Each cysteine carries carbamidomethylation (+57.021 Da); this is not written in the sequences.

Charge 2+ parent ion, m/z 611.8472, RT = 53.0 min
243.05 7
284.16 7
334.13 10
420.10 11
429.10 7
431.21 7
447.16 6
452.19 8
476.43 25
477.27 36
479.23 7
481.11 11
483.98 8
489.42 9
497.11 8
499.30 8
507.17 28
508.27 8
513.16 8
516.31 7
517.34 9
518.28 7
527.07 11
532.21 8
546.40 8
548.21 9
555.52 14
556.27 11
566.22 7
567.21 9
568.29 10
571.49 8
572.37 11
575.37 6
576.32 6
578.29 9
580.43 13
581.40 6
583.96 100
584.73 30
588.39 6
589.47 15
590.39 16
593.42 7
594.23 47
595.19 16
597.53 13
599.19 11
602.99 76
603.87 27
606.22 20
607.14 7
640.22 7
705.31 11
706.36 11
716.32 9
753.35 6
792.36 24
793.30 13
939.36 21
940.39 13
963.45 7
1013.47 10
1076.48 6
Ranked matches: {"LGIFSVVSCLK": "99%"}
PTMs: only the fixed ones
Monoisotopic mass: 1221.6791 Da
Error: +0.6 ppm
Explained intensity: 33%
Bonds covered: 9 of 10
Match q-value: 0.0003
Residues whose order the peaks leave open: G2-I3
Fragment ions: 420.10 y3, 507.17 y4, 606.22 y5, 705.31 y6, 792.36 y7, 939.36 y8, 555.52 y10++, 284.16 b3, 431.21 b4, 716.32 b7, 963.45 b9, 1076.48 b10, 243.05 y2-NH3, 599.19 b6-H2O, 602.99 p-H2O++, 508.27 y4 isotope, 607.14 y5 isotope, 793.30 y7 isotope, 940.39 y8 isotope

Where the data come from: Experimental condition: run type: standard; material: synthetic tryptic peptide pool. Acquisition: CID on Orbitrap Fusion ETD. MS2 resolution: low (0.5 m/z tolerance). No biological sample was used; the peptides were synthesised.